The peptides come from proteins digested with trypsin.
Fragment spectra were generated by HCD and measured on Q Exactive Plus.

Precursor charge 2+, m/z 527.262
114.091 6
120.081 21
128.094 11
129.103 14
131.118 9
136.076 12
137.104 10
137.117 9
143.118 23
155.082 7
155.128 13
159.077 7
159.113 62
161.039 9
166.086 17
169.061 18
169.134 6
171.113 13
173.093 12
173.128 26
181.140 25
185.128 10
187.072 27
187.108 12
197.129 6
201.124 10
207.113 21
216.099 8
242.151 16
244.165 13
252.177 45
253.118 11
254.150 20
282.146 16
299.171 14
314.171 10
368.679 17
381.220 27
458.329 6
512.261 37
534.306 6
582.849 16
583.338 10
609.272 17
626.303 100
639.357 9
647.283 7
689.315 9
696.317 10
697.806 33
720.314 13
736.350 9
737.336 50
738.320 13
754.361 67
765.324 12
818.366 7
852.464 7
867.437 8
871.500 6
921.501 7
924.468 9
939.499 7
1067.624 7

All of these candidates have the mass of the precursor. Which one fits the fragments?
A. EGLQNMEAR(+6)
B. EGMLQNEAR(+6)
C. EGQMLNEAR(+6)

Answer: A
Per candidate, the matched b and y ions number 8 for A, 6 for B and 6 for C.

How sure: 99%
Explained peaks: y5 (626.30) | y6 (754.36) | y6-NH3 (737.34) | y2 (252.18) | y4 (512.26) | y3 (381.22) | b2 (187.07) | y1 (181.14) | internal GL-CO (143.12) | b2-H2O (169.06) | y6-H2O^2 (368.68) | y5-NH3 (609.27) | internal LQ (242.15) | b3-H2O (282.15) | internal GLQ (299.17) | internal GL (171.11) | y6-H2O (736.35) | y8 (924.47) | a2 (159.08)